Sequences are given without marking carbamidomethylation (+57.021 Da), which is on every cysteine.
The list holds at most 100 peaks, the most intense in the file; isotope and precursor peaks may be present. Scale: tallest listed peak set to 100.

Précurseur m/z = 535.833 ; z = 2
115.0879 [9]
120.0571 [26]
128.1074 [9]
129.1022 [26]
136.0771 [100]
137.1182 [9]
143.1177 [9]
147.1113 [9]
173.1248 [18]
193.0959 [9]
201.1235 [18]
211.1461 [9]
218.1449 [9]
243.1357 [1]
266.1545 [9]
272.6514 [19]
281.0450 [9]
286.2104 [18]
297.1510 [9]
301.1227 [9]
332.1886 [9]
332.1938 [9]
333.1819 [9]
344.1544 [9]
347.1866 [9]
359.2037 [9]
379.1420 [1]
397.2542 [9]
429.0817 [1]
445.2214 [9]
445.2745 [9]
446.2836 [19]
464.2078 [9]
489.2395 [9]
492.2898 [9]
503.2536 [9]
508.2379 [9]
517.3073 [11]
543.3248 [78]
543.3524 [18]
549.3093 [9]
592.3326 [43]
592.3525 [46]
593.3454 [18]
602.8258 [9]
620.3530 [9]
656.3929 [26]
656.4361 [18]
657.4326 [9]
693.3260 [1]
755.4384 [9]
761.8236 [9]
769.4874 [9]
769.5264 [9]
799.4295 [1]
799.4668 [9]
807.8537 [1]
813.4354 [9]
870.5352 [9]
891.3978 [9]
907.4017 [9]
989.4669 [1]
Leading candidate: VTTILPLTGR (confidence 99%)
Modifications: none
Calculated monoisotopic mass: 1069.6495 Da
Intensity explained: 22%
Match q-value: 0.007
Fragment annotation: y3 +TGR 333.1819 | y4 +L 446.2836 | y5 +P 543.3248 | y6 +L 656.3929 | y7 +I 769.4874 | y8 +T 870.5352 | b2 +VT 201.1235 | b4-H2O 397.2542 | a2 173.1248

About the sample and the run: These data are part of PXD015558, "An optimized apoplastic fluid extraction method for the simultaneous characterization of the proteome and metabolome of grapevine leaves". Origin (species): Vitis vinifera. Sample conditions: material: leaf apoplastic fluid; extract: apoplastic proteins, methanol/ammonium acetate precipitated, in-gel trypsin digest. The digesting enzyme was trypsin. The mass spectrometer used for acquisition was TripleTOF 6600.